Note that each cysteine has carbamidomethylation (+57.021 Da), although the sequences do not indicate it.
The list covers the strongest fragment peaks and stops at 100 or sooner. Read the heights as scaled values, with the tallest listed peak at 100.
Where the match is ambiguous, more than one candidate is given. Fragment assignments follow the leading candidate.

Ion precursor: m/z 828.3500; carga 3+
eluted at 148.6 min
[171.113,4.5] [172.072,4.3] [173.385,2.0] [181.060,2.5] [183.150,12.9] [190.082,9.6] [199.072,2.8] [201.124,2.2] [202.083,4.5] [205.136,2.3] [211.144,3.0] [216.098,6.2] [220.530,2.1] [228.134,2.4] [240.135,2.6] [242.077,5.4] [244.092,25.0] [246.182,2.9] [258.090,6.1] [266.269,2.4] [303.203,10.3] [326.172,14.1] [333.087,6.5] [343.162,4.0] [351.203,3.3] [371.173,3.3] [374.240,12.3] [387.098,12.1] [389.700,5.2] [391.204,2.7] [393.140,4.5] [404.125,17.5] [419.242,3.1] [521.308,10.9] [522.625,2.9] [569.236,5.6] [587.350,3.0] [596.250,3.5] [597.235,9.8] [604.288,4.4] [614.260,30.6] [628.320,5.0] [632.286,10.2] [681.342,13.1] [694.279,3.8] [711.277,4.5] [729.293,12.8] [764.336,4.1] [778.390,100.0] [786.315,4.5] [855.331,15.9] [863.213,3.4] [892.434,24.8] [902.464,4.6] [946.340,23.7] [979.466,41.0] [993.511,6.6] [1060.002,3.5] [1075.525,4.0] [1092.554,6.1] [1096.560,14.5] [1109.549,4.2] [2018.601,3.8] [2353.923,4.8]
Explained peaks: y2 +VK at 246.182, y3 +G at 303.203, y4 +A at 374.240, y5 +F at 521.308, y6 +C at 681.342, y7 +P at 778.390, y7^2 at 389.700, y8 +N at 892.434, y9 +S at 979.466, y10 +L at 1092.554, y10-NH3 at 1075.525, int PI-CO at 183.150, int LS at 201.124, int SN at 202.083, int PI at 211.144, int QD-CO at 216.098, int AGV at 228.134, int QD at 244.092, int CP at 258.090, int PID at 326.172, int DGC at 333.087, int CPI at 371.173, int QDC at 404.125, int PCFAGV at 632.286
Peptide: [+43.0058]-CNKQDCPIDGCLSNPCFAGVK (good)
Mods: carbamylation on the N-terminus | Molecular formula: C100H159N31O35S4 | Calculated mass: 2482.0498 Da | Precursor error: -8.7 ppm | Protein match: Thrombospondin-1 (THBS1, P07996) | Residues the ladder does not order: C1-C11, V20-K21

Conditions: Material from Homo sapiens was analysed. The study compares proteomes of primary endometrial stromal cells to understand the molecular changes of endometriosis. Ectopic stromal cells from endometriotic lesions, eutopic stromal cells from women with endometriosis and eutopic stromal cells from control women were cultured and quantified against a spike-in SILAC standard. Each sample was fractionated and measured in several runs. Conditions of this sample: material: eutopic endometrial stromal cells; method: SILAC spike-in standard, Q Exactive LC-MS/MS. Fragmented using HCD.